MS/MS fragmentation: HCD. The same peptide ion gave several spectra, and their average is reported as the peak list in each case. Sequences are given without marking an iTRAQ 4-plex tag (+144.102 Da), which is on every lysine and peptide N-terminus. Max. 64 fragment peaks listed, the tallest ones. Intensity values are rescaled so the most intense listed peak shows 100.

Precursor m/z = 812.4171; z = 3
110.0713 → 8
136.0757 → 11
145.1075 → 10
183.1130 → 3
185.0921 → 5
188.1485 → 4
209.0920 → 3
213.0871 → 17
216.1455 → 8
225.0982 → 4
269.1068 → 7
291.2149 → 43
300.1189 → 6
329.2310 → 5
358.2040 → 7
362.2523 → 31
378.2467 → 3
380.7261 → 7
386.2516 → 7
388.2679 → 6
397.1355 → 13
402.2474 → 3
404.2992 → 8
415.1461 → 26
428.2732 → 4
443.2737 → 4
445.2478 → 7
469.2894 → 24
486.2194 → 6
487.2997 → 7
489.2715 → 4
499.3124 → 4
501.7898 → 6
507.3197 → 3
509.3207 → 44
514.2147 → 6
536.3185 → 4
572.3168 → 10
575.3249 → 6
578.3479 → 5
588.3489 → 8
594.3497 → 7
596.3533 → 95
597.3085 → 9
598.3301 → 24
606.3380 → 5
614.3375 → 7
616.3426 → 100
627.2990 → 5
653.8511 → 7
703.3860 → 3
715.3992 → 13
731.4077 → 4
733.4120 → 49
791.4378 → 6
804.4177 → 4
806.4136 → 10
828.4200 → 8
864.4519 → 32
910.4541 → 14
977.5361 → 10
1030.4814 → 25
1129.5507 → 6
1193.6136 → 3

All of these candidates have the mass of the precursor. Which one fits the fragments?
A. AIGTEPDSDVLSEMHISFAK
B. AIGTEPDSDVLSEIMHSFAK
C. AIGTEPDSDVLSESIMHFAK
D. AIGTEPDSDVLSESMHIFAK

B
Matched b and y ions stand at 20 for A, 22 for B, 19 for C and 19 for D.

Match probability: 99%
Matched peaks:
y1	291.2149
y2	362.2523
y3	509.3207
y4	596.3533
y5	733.4120
y6	864.4519
y7	977.5361
y7²⁺	489.2715
y9	1193.6136
y9²⁺	597.3085
y10²⁺	653.8511
y11²⁺	703.3860
y13²⁺	804.4177
y15²⁺	910.4541
b1	216.1455
b2	329.2310
b3	386.2516
b4	487.2997
b5	616.3426
b7	828.4200
b9	1030.4814
b10	1129.5507
y4-H2O	578.3479
y5-H2O	715.3992
y5-H2O²⁺	358.2040
b4-H2O	469.2894
b5-H2O	598.3301
a5	588.3489
precursor-H2O³⁺	806.4136
internal PD-CO	185.0921
internal PD	213.0871
internal HS	225.0982
internal MH	269.1068
internal PDS	300.1189
internal PDSD	415.1461
internal PDSDV	514.2147
internal PDSDVL	627.2990
immonium H	110.0713
cleaved tag	145.1075